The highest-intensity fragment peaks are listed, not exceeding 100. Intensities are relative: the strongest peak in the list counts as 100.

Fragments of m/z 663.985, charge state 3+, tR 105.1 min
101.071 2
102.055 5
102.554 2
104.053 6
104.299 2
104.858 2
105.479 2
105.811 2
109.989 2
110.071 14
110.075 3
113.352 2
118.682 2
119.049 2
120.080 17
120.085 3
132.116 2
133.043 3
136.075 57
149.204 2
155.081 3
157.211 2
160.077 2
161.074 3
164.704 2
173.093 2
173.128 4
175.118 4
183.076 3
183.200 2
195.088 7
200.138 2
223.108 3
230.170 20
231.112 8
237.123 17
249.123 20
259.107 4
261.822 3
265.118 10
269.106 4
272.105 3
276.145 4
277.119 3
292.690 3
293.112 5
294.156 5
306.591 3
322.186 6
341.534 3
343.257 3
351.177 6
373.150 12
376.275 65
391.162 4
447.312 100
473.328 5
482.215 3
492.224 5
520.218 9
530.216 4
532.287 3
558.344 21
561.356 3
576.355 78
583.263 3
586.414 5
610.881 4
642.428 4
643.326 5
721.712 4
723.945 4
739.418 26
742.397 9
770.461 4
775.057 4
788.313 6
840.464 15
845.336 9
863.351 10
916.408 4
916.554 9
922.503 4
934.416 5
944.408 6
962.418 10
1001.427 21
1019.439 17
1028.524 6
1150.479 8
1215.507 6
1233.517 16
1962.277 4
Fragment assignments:
376.275	y1 +K[+229.1629]
447.312	y2 +A
576.355	y3 +E
739.418	y4 +Y
840.464	y5 +T
1028.524	y7 +GM
277.119	b2 +EF
391.162	b3 +N
863.351	b7
962.418	b8 +V
1019.439	b9 +G
1150.479	b10 +M
558.344	y3-H2O
259.107	b2-H2O
373.150	b3-H2O
520.218	b4-H2O
788.313	b6-H2O
845.336	b7-H2O
944.408	b8-H2O
1001.427	b9-H2O
1233.517	b11-H2O
102.055	a1
249.123	a2
195.088	internal HG
237.123	internal TY-CO
265.118	internal TY
269.106	internal MH
293.112	internal YE
294.156	internal HGV
351.177	internal HGVG
530.216	internal NFMH
104.053	immonium M
110.071	immonium H
120.080	immonium F
136.075	immonium Y
230.170	whole tag
Interpretation: EFNFMHGVGMTYEAK[+229.1629]
Estimated confidence: 0.99
Not ruled out: none
Share of listed intensity explained: 76% | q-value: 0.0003 | Source protein: Trans-1,2-dihydrobenzene-1,2-diol dehydrogenase (BAX, A0ABI7Y9R1) | Species: Felis catus | Observed mass: 1988.933 Da | Order not shown by the fragments: E1-F2, F4-G7

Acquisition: Sample source (organism): Felis catus. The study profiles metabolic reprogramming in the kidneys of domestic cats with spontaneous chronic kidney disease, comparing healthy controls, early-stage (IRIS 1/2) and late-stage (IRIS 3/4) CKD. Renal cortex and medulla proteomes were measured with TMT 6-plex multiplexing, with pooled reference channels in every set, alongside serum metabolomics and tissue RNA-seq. Sample conditions: material: kidney medulla. Digestion was done with trypsin. The instrument used was Orbitrap Fusion Lumos.